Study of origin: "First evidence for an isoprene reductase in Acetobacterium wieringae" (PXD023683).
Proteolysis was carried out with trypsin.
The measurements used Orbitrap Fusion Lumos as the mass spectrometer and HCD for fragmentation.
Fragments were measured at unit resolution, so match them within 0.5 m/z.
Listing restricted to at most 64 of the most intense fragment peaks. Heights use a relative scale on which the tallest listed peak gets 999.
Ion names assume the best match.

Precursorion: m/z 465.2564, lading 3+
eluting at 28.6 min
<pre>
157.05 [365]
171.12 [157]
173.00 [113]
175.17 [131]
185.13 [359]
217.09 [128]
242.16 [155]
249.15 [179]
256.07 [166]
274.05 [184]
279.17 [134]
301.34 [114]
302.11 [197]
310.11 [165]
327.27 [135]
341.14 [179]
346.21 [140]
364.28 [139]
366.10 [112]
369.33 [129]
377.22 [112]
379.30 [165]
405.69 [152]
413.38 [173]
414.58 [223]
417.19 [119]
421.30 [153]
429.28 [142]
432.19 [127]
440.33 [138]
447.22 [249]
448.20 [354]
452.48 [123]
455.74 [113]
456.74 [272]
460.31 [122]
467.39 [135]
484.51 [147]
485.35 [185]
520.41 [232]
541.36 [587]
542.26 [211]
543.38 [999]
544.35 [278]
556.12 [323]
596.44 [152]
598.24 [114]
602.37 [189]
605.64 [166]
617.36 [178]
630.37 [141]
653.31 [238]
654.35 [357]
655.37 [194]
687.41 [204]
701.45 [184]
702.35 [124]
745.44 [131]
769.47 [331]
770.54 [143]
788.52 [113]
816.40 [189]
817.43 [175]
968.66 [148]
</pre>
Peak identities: y1 +R 175.17 | y3 +TH 413.38 | y5 +GA 541.36 | y6 +L 654.35 | y7 +D 769.47 | y9 +AQ 968.66 | y10(2+) +A 520.41 | y11(2+) +A 556.12 | y12(2+) +V 605.64 | b2 +LA 185.13 | b10(2+) 455.74 | a2 or y1-18 157.05 | y5 isotope 542.26 | y6 isotope 655.37 | y7 isotope 770.54
Call: LAVAAAQDLGATHR
Confidence in the match: confident
Other candidates: none in contention
Modified residues: none
Precursor mass error: +0.0 ppm
Explained intensity: 30%
Bonds covered: 10 of 13
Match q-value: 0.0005
Precursor neutral mass: 1392.747 Da
Residues the ladder does not order: L1-A2, A6-Q7, T12-H13